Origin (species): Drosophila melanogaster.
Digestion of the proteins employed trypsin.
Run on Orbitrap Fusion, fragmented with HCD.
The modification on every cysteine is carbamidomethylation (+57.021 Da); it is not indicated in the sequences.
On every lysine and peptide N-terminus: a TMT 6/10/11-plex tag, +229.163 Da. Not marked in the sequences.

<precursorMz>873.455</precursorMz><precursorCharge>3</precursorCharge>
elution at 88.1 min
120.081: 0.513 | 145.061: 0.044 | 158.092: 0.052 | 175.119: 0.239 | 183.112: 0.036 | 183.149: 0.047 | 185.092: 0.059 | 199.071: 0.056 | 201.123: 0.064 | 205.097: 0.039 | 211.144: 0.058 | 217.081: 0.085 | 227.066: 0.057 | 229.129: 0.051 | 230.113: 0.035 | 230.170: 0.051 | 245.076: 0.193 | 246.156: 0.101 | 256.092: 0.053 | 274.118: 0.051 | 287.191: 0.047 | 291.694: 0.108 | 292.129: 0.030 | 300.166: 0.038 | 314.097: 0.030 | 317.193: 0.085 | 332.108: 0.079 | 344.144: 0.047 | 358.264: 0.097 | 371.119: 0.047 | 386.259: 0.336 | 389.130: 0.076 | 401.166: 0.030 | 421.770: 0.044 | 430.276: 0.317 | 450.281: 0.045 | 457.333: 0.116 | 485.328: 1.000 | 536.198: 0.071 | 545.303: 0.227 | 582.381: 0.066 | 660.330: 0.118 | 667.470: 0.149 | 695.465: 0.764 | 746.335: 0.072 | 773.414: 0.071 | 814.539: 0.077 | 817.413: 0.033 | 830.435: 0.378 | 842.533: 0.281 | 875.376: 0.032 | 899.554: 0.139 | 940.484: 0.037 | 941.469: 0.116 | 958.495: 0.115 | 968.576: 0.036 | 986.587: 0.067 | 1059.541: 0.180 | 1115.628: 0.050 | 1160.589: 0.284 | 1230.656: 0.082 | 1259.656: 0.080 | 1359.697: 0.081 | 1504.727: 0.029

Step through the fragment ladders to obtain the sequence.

The precursor has m/z 873.455 and charge 3+, which gives a neutral mass of 2617.343 Da.

Take water plus a proton (19.018) as the start and read the y series from the C-terminus:
y1 175.119: +156.101 = R
y2 246.156: +71.037 = A
y3 317.193: +71.037 = A
y4 430.276: +113.083 = L/I
y5 545.303: +115.027 = D
y6 660.330: +115.027 = D
y7 773.414: +113.084 = L/I
y8 830.435: +57.021 = G
y9 958.495: +128.060 = Q
y10 1059.541: +101.046 = T
y11 1160.589: +101.048 = T
y12 1259.656: +99.067 = V
Between the last y ion and the whole peptide (MH+): 1358.69 = residues not identified by this step

b series, N-terminal residue first, counted from a proton (1.007):
b1 287.191: +286.184 = G with the terminal +229.16
b2 386.259: +99.068 = V
b3 485.328: +99.069 = V
b4 582.381: +97.053 = P
b5 695.465: +113.084 = L/I
b6 842.533: +147.068 = F
b7 899.554: +57.021 = G
b8 986.587: +87.033 = S
b9 1115.628: +129.041 = E
b10 1230.656: +115.028 = D
b11 1359.697: +129.041 = E

The peptide that matches is GVVPLFGSEDEVTTQGLDDLAAR, with a calculated mass of 2617.344 Da. The ladders do not distinguish L from I.

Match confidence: 99%
Marked peaks: Imm-F = 120.081, internal-GS = 145.061, y1-NH3 = 158.092, y1 = 175.119, internal-VT-H2O = 183.112, internal-PL-CO = 183.149, internal-SE-H2O = 199.071, internal-VT = 201.123, internal-FG = 205.097, internal-PL = 211.144, internal-SE = 217.081, internal-ED-H2O = 227.066, y2-NH3 = 229.129, internal-TQ = 230.113, intact tag = 230.170, internal-ED = 245.076, y2 = 246.156, internal-FGS-H2O = 274.118, b1 = 287.191, internal-FGS = 292.129, y3-NH3 = 300.166, internal-SED-H2O = 314.097, y3 = 317.193, internal-SED = 332.108, internal-DEV = 344.144, a2 = 358.264, b2 = 386.259, internal-GSED = 389.130, internal-GLDD = 401.166, y4 = 430.276, a3 = 457.333, b3 = 485.328, y5 = 545.303, b4 = 582.381, y6 = 660.330, a5 = 667.470, b5 = 695.465, y7 = 773.414, a6 = 814.539, y8 = 830.435, b6 = 842.533, b7 = 899.554, y9-H2O = 940.484, y9-NH3 = 941.469, y9 = 958.495, b8-H2O = 968.576, b8 = 986.587, y10 = 1059.541, b9 = 1115.628, y11 = 1160.589, b10 = 1230.656, y12 = 1259.656, b11 = 1359.697